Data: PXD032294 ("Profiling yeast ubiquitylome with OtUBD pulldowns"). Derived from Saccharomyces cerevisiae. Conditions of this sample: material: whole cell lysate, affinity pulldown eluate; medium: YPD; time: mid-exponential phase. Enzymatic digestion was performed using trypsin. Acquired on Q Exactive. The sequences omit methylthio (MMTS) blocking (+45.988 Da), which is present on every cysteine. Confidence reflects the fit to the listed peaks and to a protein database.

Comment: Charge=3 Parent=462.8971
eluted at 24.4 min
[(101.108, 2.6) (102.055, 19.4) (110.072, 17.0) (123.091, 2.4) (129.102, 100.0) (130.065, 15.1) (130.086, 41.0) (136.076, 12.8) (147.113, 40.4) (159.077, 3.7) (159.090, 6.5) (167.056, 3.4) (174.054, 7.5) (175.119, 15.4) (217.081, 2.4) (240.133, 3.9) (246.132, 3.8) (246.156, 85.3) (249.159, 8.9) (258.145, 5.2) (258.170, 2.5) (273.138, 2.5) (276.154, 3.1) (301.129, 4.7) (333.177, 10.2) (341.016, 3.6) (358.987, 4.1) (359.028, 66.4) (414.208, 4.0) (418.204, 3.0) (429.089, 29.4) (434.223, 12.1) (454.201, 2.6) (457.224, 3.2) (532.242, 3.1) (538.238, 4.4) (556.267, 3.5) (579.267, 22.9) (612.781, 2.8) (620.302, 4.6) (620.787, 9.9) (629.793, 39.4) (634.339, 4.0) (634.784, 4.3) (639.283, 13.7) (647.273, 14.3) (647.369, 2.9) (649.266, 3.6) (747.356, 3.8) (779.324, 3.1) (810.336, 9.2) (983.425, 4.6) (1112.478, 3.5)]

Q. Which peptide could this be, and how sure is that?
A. KTHREDWTGEK, 99%

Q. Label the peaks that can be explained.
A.
| m/z | ion |
|---|---|
| 101.108 | a1 |
| 102.055 | imm. E |
| 110.072 | imm. H |
| 129.102 | y1-18 |
| 130.086 | y1-17 |
| 147.113 | y1 |
| 159.090 | imm. W |
| 258.145 | y2-18 |
| 276.154 | y2 |
| 333.177 | y3 |
| 434.223 | y4 |
| 457.224 | p-17(3+) |
| 538.238 | internal HRED |
| 556.267 | b9(2+) |
| 579.267 | y9(2+) |
| 620.302 | y5 |
| 620.787 | b10(2+) |
| 629.793 | y10(2+) |
| 634.339 | b5-18 |

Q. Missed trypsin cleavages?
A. The chain stayed uncut after K1 and R4, which makes 2.

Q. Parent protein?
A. Vacuolar transporter chaperone complex subunit 4 (VTC4, P47075), residues 281 to 291.